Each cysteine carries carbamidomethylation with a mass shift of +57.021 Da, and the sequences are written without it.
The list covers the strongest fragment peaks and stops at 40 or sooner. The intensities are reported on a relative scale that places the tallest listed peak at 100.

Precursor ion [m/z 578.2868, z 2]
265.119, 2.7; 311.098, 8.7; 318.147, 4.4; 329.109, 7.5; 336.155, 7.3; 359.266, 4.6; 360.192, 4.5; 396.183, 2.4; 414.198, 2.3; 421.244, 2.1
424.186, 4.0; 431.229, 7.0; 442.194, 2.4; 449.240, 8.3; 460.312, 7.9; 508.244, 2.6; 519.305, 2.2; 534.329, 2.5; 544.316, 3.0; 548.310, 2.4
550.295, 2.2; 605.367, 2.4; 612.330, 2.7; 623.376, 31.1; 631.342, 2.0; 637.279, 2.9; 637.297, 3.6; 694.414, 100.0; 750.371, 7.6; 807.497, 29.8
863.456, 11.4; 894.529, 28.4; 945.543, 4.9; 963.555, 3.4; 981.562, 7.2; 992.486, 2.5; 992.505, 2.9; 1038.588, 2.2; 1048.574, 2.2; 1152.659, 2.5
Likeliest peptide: YELLEMQ[Deamidated]TK
Conf.: 80%
Close rivals: nothing close
Fragment annotation: 265.12 a2 | 508.24 y4 | 750.37 y6 | 863.46 y7 | 992.51 y8

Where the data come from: The biological source of the sample is Chryseobacterium nematophagum. Sample details: material: culture supernatant (secreted proteins); genotype: wild type; time: overnight culture; extract: TCA precipitation. For digestion, trypsin was used. Mass spectrometer used: timsTOF HT.